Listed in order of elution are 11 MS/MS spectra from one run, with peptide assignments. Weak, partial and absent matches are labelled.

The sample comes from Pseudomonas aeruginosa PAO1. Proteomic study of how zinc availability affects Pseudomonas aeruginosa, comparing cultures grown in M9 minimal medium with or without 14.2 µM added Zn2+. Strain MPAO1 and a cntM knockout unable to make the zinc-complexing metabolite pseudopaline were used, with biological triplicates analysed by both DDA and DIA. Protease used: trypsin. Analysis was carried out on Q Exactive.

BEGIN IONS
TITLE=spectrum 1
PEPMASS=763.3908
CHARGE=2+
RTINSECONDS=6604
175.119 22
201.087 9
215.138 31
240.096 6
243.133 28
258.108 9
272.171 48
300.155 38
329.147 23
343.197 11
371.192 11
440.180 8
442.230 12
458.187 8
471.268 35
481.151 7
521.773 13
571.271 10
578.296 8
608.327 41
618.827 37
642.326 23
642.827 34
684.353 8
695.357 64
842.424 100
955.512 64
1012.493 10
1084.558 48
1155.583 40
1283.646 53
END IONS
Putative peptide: LEGAAELFSHAQPR
Confidence: 0.99
Not ruled out: nothing close
Backbone bonds with an ion: 11 of 13; Protein's organism: Pseudomonas aeruginosa; Precursor neutral mass: 1524.767 Da
Marked peaks:
ion	m/z
y1	175.12
internal AE	201.09
a2	215.14
internal EGA-H2O	240.10
b2	243.13
internal EGA	258.11
y2	272.17
b3	300.16
internal EGAA	329.15
a4	343.20
b4	371.19
b5	442.23
y4	471.27
b6	571.27
y10^2	578.30
y5	608.33
y12^2	642.33
y12^2+i	642.83
b7	684.35
y6	695.36
y7	842.42
y8	955.51
y9	1084.56
y10	1155.58
y12	1283.65

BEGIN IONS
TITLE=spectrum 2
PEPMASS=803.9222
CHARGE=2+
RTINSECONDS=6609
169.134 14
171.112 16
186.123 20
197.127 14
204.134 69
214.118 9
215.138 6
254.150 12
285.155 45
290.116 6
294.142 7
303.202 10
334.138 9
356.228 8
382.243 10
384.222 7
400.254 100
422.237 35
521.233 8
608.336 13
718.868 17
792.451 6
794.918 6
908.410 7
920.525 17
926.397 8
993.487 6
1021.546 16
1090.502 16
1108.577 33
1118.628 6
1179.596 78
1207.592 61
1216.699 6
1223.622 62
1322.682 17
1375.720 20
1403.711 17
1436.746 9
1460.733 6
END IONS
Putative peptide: no peptide assigned
Precursor neutral mass: 1605.830 Da

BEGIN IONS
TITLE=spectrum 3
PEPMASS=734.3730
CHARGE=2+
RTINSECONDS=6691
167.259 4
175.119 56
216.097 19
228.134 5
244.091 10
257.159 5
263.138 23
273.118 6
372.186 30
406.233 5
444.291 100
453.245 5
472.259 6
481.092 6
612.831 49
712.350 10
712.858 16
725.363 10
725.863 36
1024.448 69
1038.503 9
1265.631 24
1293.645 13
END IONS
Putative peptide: no reliable match
Precursor neutral mass: 1466.731 Da

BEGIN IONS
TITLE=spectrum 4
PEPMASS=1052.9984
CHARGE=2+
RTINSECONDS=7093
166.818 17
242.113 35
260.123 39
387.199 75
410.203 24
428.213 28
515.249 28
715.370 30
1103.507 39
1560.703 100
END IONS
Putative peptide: STAVSVGSAQNSWDSLQPDR
Confidence: 0.90
Not ruled out: nothing close
Backbone bonds with an ion: 6 of 19; Protein's organism: Pseudomonas aeruginosa; Precursor neutral mass: 2103.982 Da
Marked peaks:
ion	m/z
b3-H2O	242.11
b3	260.12
y3	387.20
b5-H2O	428.21
y4	515.25
y6	715.37
y9	1103.51
y14	1560.70

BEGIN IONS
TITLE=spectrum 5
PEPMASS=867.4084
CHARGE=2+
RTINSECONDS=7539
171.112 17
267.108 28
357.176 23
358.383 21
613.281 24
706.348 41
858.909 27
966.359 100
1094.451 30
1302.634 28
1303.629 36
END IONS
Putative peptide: LGIQDLKPDNADHEF with a sodium ion in place of a proton (+21.982 Da) (unlocalised)
Confidence: 0.40
Not ruled out: nothing close
Precursor neutral mass: 1732.802 Da
Marked peaks:
ion	m/z
b2	171.11
internal HE	267.11
internal IQD	357.18
prec-NH3^2	858.91
y8	966.36
y9	1094.45
b12	1302.63
b12+i	1303.63

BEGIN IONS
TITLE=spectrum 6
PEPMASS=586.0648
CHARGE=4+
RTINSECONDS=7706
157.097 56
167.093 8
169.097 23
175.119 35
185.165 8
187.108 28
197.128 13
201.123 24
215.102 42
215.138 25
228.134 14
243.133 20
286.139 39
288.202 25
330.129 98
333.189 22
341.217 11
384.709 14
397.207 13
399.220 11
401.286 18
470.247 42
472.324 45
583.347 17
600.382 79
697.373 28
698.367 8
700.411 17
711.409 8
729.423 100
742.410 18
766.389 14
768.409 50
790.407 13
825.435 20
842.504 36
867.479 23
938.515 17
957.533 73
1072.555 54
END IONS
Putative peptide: GVELVQLAH[Carbamidomethyl]GNDLAVANIHASR
Confidence: 0.70
Not ruled out: nothing close
Precursor neutral mass: 2340.230 Da
Marked peaks:
ion	m/z
b2	157.10
y1	175.12
b3	286.14
y3	333.19
internal LVQ	341.22
y7^2	384.71
b4	399.22
y4	470.25
y6	697.37
y14^2	766.39
y7	768.41
y8	867.48
y9	938.52

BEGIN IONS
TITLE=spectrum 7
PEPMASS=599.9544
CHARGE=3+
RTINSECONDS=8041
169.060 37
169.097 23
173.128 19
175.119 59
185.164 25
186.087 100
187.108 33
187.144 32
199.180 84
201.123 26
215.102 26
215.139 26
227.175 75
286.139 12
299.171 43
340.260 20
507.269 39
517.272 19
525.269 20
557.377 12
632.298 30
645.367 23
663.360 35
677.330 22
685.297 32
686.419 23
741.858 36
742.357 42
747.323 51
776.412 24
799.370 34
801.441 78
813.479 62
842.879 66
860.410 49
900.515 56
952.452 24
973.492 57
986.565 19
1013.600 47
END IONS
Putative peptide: ISDEELNQAMGTIAQR + a sodium ion in place of a proton (+21.982 Da) (site open)
Confidence: 0.40
Not ruled out: nothing close
Precursor neutral mass: 1796.841 Da
Marked peaks:
ion	m/z
a2	173.13
y1	175.12
b2	201.12
y6	645.37
y12^2	677.33
y13^2	741.86
y13^2+i	742.36
y7	776.41
y14^2	799.37
y15^2	842.88

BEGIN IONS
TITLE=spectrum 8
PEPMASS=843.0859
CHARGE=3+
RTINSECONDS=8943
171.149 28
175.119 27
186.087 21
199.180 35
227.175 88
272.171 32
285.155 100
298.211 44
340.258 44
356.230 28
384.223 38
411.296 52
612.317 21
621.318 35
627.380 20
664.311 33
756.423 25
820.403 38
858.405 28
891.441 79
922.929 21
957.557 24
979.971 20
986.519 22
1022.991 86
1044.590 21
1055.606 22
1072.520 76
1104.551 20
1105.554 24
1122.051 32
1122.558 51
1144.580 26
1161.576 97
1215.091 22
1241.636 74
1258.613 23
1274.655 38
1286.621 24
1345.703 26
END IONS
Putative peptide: VGQVVSLESTTYPGTTEEELLPR + a sodium ion in place of a proton (+21.982 Da) (site open)
Confidence: 0.90
Not ruled out: nothing close
Protein's organism: Pseudomonas aeruginosa; Precursor neutral mass: 2526.236 Da
Marked peaks:
ion	m/z
y1	175.12
internal GQ	186.09
internal LL-CO	199.18
internal LL	227.18
y2	272.17
b3	285.16
a4	356.23
b4	384.22
y11-H2O^2	612.32
y11^2	621.32
y5	627.38
y6	756.42
y16^2	922.93
y8	986.52
y18^2	1022.99
y19^2	1072.52
b11-H2O	1105.55
y20^2	1122.05
y20^2+i	1122.56
y10	1144.58
y11	1241.64
b12	1286.62

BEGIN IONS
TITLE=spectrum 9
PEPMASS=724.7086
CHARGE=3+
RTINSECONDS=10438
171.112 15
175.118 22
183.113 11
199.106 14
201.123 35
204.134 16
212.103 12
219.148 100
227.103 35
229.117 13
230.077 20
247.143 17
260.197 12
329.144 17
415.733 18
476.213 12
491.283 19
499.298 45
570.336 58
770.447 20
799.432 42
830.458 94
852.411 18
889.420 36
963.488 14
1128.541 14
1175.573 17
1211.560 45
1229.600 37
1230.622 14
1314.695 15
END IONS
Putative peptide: unknown
Precursor neutral mass: 2171.104 Da

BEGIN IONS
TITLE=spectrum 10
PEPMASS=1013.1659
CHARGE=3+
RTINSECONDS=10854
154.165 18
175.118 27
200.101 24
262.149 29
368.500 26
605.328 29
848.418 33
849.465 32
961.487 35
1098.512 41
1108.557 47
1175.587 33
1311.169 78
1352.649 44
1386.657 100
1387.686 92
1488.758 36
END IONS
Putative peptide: AAGFDGVEIHGANGYLLDQFLQDSTNKR at M+1
Confidence: 0.55
Not ruled out: nothing close
Precursor neutral mass: 3036.476 Da (M+1 peak)
Marked peaks:
ion	m/z
y1	175.12
b3	200.10
y5	605.33
y7	848.42
y8	961.49
y9	1108.56

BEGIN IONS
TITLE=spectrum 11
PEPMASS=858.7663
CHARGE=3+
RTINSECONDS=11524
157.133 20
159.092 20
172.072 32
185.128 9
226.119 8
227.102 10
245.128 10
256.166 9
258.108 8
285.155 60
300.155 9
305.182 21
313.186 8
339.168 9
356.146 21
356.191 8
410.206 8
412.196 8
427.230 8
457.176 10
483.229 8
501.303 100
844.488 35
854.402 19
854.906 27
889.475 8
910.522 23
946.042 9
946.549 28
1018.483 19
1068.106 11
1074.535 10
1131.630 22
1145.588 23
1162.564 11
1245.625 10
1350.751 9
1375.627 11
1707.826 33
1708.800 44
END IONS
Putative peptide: NGLAALDVIPEEWGGDAPFVPVSAK + a sodium ion in place of a proton (+21.982 Da) (site open)
Confidence: 0.40
Not ruled out: nothing close
Precursor neutral mass: 2573.277 Da
Marked peaks:
ion	m/z
internal LA-CO	157.13
imm(W)	159.09
b2	172.07
internal LA	185.13
internal PF	245.13
internal LAA	256.17
b3	285.16
internal ALD	300.16
y3	305.18
internal GLAA	313.19
b4-NH3	339.17
b4	356.19
b5-NH3	410.21
b5	427.23
y5	501.30
y8	844.49
y16^2	854.40
y16^2+i	854.91
y20^2	1074.54